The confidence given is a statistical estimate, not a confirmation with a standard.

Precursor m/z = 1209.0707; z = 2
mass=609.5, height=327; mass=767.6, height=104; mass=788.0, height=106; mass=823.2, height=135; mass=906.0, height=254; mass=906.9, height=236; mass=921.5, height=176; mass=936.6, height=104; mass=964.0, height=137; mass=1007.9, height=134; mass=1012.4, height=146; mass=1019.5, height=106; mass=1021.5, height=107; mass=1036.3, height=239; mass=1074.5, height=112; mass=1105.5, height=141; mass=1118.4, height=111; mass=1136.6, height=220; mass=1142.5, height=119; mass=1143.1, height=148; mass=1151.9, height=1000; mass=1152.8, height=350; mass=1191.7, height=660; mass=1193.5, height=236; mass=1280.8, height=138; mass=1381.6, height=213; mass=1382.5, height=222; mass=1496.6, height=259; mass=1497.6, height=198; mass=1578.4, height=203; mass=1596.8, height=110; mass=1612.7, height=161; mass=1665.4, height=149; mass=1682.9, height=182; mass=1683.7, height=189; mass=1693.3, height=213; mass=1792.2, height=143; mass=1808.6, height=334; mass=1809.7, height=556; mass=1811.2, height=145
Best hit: DGGVYDKADDTSGEALVDSYLVK (confidence 0.99)
Modified residues: none
Error: -0.6 ppm
Cleavages seen: 10 of 22
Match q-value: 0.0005
Organism: Eubacterium maltosivorans
Order taken from the database: G2-D6, A8-D9, T11-S12, E14-A15, V17-D18, S19-K23
Peaks accounted for: 1151.9 is y22^2+ | 1808.6 is b18 | 609.5 is y5 | 1496.6 is y14 | 906.0 is y17^2+ | 1036.3 is b10 | 1193.5 is y11 | 1136.6 is y10 | 1381.6 is y13 | 1497.6 is y14 M+1 | 1683.7 is y16 M+1 | 1682.9 is y16 | 921.5 is b9 | 823.2 is y7 | 1142.5 is y22-H2O^2+ | 1118.4 is y10-H2O | 936.6 is y8

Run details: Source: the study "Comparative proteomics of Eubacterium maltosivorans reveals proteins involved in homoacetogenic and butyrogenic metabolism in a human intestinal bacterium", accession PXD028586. The sample originates from Eubacterium maltosivorans. Recorded for this sample: material: cells; time: late exponential phase. The digesting enzyme was trypsin. Fragmentation: CID; instrument: LTQ Orbitrap. Low-resolution MS/MS; allow 0.5 m/z on fragment masses.